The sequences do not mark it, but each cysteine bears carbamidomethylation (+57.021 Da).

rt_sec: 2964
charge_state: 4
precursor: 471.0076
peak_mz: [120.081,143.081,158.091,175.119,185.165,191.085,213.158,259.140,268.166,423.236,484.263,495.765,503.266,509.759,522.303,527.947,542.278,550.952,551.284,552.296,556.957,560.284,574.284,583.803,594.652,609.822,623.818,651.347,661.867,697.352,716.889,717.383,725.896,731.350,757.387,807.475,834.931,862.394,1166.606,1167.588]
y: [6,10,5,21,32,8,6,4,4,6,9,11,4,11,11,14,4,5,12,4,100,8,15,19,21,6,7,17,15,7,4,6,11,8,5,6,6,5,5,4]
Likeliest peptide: VISMQK(+28.03)GGNMK(+28.03)EVFTR
Certainty: 0.90
Mods: dimethylation on K6 and dimethylation on K11
Monoisotopic mass: 1880.0012 Da
Mass error: +0.0 ppm
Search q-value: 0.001
Precursor neutral mass: 1880.001 Da
Assigned peaks: immonium F (120.081); y1-NH3 (158.091); y1 (175.119); a2 (185.165); b2 (213.158); y2-NH3 (259.140); y3 (423.236); y12^3 (484.263); internal SMQK(+28.03) (503.266); y4 (522.303); y13^3 (527.947); y14^3 (556.957); y10^2 (583.803); y15^3 (594.652); y5 (651.347); y11^2 (661.867); y12-H2O^2 (716.889); y12-NH3^2 (717.383); y12^2 (725.896); y6 (807.475); y14^2 (834.931); y10 (1166.606)

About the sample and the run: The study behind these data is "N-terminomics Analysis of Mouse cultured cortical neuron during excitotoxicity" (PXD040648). The specimen is from Mus musculus. The study asks which neuronal proteins are proteolytically processed during glutamate-induced excitotoxicity, using N-terminomics (TAILS) on cultured mouse cortical neurons. Untreated neurons and neurons treated with 100 µM glutamate, with or without 20 µM calpeptin, for 30 or 240 min were differentially dimethyl-labelled and combined 1:1, in three biological replicates. These runs appear to be fractions of a calpeptin plus glutamate, 240 min, replicate 3 mix. Sample conditions: strain: C57BL/6; material: primary cortical neurons (embryonic, 7 days in vitro); medium: neurobasal medium with B27; extract: N-terminal peptide enrichment (TAILS); fraction: fraction 2. Digestion protease: trypsin. Instrument = LTQ Orbitrap; fragmentation = HCD.